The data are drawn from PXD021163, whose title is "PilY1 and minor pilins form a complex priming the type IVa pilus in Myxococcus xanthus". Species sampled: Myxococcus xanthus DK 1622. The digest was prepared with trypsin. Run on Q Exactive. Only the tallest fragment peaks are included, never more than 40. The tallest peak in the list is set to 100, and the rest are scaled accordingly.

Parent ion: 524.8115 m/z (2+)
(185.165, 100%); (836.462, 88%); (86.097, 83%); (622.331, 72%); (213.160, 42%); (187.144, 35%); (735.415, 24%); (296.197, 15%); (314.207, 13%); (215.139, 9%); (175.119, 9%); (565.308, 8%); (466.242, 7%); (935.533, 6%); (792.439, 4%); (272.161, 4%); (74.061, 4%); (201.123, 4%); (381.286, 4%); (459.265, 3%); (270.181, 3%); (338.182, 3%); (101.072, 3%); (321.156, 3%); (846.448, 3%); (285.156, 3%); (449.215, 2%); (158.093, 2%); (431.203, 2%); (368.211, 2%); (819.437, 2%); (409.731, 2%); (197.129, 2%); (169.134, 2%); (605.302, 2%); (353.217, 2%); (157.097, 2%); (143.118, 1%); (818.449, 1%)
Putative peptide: LVTLGVQYR - very strong, 99%
Modified residues: none
Elemental formula: C48H81N13O13
Calculated monoisotopic mass: 1047.6077 Da
Precursor error: +0.7 ppm
Share of listed intensity explained: 97%
Cleavages seen: 8 of 8
Identified fragments: a2 185.165, y7 836.462, imm L/I 86.097, y5 622.331, b2 213.160, TL-CO internal 187.144, y6 735.415, b3-H2O 296.197, b3 314.207, TL internal 215.139, y1 175.119, y4 565.308, y3 466.242, y8 935.533, TLG internal 272.161, imm T 74.061, VT internal 201.123, y8-H2O(2+) 459.265, LGV internal 270.181, y2 338.182, imm Q 101.072, y2-NH3 321.156, GVQ internal 285.156, y3-NH3 449.215, y1-NH3 158.093, y6(2+) 368.211, y7-NH3 819.437, y7-H2O(2+) 409.731, TL-H2O internal 197.129, y5-NH3 605.302, GV internal 157.097, y7-H2O 818.449